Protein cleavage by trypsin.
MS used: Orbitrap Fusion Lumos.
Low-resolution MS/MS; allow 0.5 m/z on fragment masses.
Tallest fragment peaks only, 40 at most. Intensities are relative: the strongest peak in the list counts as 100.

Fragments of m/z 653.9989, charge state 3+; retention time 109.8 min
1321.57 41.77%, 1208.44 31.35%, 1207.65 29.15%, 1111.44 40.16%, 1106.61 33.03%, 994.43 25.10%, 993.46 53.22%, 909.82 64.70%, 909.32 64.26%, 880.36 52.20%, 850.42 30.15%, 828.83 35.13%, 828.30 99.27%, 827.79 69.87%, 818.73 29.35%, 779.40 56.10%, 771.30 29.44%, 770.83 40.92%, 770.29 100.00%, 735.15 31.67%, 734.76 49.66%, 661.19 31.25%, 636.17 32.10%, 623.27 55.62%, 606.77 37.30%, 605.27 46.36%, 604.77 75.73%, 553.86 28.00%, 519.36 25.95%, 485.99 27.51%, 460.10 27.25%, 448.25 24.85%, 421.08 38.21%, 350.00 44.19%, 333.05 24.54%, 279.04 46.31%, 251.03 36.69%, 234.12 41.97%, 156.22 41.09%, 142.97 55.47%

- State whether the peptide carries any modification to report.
  No reportable modification.

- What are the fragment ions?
  770.29 -> y13^2+ | 828.30 -> y14^2+ | 604.77 -> y10^2+ | 909.82 -> y15^2+ | 779.40 -> y6 | 623.27 -> y5 | 142.97 -> b2 | 993.46 -> y8 | 880.36 -> y7 | 734.76 -> y12^2+ | 234.12 -> y2 | 1321.57 -> y11 | 421.08 -> b4 | 606.77 -> y15^3+ | 1106.61 -> y9 | 661.19 -> y11^2+ | 818.73 -> y14-H2O^2+ | 1207.65 -> y10 | 553.86 -> y9^2+ | 460.10 -> y4 | 994.43 -> y8 isotope

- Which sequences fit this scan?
  AAYDAFNTLITRYPESK
Assignment confidence: 0.99
Competing matches: n/a

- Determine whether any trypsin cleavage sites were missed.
  Number missed: 1, directly after R12.

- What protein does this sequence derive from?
  Outer membrane protein assembly factor BamD (bamD, Q0KBQ3), residues 155 to 171.